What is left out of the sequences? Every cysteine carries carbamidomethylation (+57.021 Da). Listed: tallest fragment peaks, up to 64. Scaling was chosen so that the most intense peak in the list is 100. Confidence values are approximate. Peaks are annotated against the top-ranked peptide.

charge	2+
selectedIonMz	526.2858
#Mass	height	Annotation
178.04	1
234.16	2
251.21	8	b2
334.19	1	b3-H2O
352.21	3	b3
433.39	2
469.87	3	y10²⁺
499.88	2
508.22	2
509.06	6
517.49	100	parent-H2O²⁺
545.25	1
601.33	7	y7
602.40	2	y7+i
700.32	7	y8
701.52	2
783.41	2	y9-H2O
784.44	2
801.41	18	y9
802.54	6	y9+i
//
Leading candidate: LHTVGGPGSAR
Probability correct: 99%
PTMs: none | Elemental formula: C44H74N16O14 | Precursor error: +0.0 ppm | Matched intensity: 89% | Protein match: Protein capicua homolog (CIC, Q96RK0) | Neutral mass: 1050.557 Da | Order taken from the database: G5-R11

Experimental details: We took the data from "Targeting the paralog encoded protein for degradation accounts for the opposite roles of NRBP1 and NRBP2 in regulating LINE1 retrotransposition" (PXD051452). Source organism: Homo sapiens. Sample details: strain: MCF-7; material: cells; extract: immunoprecipitate, in-gel trypsin digest. Peptides were produced with trypsin as the protease. Fragment tolerance: 0.5 m/z.